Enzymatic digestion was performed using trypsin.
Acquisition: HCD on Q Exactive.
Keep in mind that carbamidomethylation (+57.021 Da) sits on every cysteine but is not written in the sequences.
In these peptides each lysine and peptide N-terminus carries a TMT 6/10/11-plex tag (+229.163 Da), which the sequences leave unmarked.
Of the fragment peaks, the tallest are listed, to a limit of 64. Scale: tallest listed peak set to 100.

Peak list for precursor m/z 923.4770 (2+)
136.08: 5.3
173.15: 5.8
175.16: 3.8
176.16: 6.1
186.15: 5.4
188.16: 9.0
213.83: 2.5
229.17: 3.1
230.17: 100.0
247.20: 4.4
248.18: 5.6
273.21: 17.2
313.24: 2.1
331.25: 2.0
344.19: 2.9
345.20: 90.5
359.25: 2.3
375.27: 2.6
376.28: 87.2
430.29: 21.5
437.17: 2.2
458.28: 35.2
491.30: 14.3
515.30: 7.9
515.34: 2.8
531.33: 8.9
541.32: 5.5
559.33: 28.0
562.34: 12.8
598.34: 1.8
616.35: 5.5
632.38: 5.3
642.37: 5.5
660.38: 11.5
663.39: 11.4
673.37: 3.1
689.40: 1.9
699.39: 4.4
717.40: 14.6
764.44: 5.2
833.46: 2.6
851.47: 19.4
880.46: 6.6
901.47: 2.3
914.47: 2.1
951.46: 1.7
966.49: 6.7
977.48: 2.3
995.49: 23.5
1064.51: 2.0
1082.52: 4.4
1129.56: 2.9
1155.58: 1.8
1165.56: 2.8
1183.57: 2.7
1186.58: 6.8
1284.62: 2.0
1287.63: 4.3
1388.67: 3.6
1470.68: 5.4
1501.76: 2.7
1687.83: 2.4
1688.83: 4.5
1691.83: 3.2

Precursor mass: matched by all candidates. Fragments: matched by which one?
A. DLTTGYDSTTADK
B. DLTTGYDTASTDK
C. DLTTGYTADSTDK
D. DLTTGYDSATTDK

DLTTGYDSTTADK, choice A.

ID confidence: 0.99
Assignments: y1 at 376.28, y2 at 491.30, y3 at 562.34, y4 at 663.39, y5 at 764.44, y6 at 851.47, y7 at 966.49, y8 at 1129.56, y9 at 1186.58, y10 at 1287.63, y11 at 1388.67, y12 at 1501.76, b1 at 345.20, b2 at 458.28, b3 at 559.33, b4 at 660.38, b5 at 717.40, b6 at 880.46, b7 at 995.49, b8 at 1082.52, b9 at 1183.57, b10 at 1284.62, b12 at 1470.68, y1-NH3 at 359.25, y6-H2O at 833.46, b3-H2O at 541.32, b4-H2O at 642.37, b5-H2O at 699.39, b7-H2O at 977.48, b8-H2O at 1064.51, b9-H2O at 1165.56, a2 at 430.29, a3 at 531.33, a4 at 632.38, a5 at 689.40, a9 at 1155.58, precursor-H2O++ at 914.47, int TGYD at 437.17, Imm-Y at 136.08, whole tag at 230.17